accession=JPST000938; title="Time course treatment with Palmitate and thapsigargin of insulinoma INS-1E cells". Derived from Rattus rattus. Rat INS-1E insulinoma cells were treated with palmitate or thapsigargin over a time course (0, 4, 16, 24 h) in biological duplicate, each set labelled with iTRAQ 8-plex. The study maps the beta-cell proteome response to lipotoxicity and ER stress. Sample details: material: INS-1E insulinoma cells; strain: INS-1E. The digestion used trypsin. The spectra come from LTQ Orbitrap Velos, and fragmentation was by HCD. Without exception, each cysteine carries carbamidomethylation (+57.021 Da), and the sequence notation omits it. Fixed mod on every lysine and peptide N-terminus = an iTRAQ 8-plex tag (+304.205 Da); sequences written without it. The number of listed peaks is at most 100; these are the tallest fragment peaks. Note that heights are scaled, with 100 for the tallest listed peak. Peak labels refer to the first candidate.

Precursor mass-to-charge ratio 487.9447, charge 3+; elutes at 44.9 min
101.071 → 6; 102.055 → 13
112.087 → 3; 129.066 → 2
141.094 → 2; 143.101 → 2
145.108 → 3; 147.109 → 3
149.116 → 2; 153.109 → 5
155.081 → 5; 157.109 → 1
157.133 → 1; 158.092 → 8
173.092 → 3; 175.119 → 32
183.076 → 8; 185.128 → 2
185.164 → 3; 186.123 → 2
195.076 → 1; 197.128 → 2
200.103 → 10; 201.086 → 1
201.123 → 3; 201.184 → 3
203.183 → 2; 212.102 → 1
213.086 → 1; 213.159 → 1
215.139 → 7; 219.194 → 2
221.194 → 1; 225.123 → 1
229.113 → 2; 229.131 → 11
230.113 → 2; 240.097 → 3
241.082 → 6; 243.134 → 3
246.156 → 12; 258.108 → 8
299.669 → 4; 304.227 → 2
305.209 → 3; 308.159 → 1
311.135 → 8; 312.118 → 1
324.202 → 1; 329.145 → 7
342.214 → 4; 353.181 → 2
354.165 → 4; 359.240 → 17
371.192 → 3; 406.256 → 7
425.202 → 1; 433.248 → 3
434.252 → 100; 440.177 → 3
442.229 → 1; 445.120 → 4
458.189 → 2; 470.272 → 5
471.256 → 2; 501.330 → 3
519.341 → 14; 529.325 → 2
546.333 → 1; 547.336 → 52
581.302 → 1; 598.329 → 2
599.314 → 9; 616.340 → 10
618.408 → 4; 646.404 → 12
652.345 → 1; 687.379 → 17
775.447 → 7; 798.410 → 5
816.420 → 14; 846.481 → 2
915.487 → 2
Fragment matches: 101.071 [immonium Q], 102.055 [immonium E], 112.087 [immonium R-17], 157.109 [y_1-18], 157.133 [int(LA-28)], 158.092 [y_1-17], 173.092 [int(EA-28)], 175.119 [y_1], 183.076 [int(EA-18)], 185.128 [int(LA)], 185.164 [int(LV-28)], 200.103 [int(AQ)], 201.086 [int(EA)], 201.123 [int(VE-28)], 213.159 [int(LV)], 215.139 [int(EL-28)], 225.123 [int(EL-18)], 229.113 [int(VE)], 229.131 [y_2-17], 230.113 [int(QE-28)], 240.097 [int(QE-18)], 243.134 [int(EL)], 246.156 [y_2], 258.108 [int(QE)], 299.669 [y_5-18^2], 305.209 [intact tag], 311.135 [int(EAQ-18)], 329.145 [int(EAQ)], 342.214 [y_3-17], 353.181 [int(QEL-18)], 359.240 [y_3], 371.192 [int(QEL)], 406.256 [a_1], 434.252 [b_1], 442.229 [int(AQEL)], 458.189 [int(EAQE)], 470.272 [y_4-18], 471.256 [y_4-17], 519.341 [a_2], 529.325 [b_2-18], 547.336 [b_2], 598.329 [y_5-18], 599.314 [y_5-17], 616.340 [y_5], 618.408 [a_3], 646.404 [b_3], 687.379 [y_6], 775.447 [b_4], 798.410 [y_7-18], 816.420 [y_7], 846.481 [b_5], 915.487 [y_8]
ID: ELVEAQELAR
Confidence: 99%
Molecular formula: C56[13C]7H108N17[15N]O21; Explained intensity: 86%; From protein: Sarcolemmal membrane-associated protein (Slmap, P0C219); Protein positions: 531-540; Neutral mass: 1460.812 Da